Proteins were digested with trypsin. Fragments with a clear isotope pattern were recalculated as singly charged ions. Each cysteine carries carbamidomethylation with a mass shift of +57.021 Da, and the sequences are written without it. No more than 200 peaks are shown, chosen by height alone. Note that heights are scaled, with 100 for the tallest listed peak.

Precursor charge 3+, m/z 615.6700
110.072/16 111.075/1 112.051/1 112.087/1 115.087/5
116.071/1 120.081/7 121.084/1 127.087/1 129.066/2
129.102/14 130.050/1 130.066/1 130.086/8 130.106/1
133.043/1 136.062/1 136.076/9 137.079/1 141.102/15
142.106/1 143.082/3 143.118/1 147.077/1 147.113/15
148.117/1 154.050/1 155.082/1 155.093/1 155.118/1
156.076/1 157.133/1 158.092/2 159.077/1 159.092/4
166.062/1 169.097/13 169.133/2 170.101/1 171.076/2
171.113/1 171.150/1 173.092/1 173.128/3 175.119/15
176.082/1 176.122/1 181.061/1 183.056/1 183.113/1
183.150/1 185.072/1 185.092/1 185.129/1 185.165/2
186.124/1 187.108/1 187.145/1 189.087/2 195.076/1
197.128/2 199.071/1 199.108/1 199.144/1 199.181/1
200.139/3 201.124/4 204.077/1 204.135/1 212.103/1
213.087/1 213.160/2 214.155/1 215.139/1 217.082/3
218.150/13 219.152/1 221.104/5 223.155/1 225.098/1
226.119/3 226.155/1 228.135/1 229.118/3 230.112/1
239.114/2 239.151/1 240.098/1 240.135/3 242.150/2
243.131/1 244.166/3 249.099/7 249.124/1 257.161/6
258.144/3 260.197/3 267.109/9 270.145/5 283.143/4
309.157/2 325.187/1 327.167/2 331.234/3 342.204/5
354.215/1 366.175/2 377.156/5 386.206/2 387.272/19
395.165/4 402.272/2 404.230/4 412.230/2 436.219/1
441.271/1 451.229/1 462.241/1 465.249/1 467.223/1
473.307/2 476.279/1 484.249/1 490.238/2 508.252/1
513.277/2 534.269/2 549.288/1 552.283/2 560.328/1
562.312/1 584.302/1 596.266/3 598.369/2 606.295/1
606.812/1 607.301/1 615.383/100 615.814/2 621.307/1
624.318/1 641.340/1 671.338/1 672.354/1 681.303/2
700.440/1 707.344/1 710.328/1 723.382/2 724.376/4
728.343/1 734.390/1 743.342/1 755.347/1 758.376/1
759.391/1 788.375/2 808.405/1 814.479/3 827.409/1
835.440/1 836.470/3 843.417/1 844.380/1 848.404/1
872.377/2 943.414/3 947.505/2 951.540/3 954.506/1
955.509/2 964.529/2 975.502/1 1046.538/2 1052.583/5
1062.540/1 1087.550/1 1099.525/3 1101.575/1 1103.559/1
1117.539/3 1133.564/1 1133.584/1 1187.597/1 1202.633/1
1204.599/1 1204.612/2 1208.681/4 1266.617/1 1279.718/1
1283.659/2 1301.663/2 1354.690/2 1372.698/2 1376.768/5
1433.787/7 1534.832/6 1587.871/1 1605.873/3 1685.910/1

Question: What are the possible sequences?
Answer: AAPATGPAGVTHNNIAAIAK
Conf.: almost certain, 99%
Not ruled out: none close

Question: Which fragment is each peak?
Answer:
imm H 110.072
imm H isotope 111.075
a(2) 115.087
y(1)-H2O 129.102
y(1)-NH3 130.086
b(2) 143.082
y(1) 147.113
y(1) isotope 148.117
y(2)-H2O 200.139
y(2)-NH3 201.124
internal ATG-H2O 212.103
y(2) 218.150
y(2) isotope 219.152
internal GPA 226.119
internal AGV 228.135
internal ATG 230.112
b(3) 240.135
internal GVT 258.144
internal PAT 270.145
internal PAGV 325.187
internal PATG 327.167
y(3) 331.234
y(4) 402.272
b(6)-H2O 451.229
y(5) 473.307
b(14)-H2O^2+ 621.307
y(7) 700.440
y(8) 814.479
y(9) 951.540
y(10) 1052.583
y(12) 1208.681
y(13) 1279.718
b(15)-H2O 1354.690
b(15) 1372.698
y(14) 1376.768
y(15) 1433.787
y(16) 1534.832
y(17)-H2O 1587.871
y(17) 1605.873
y(18)-NH3 1685.910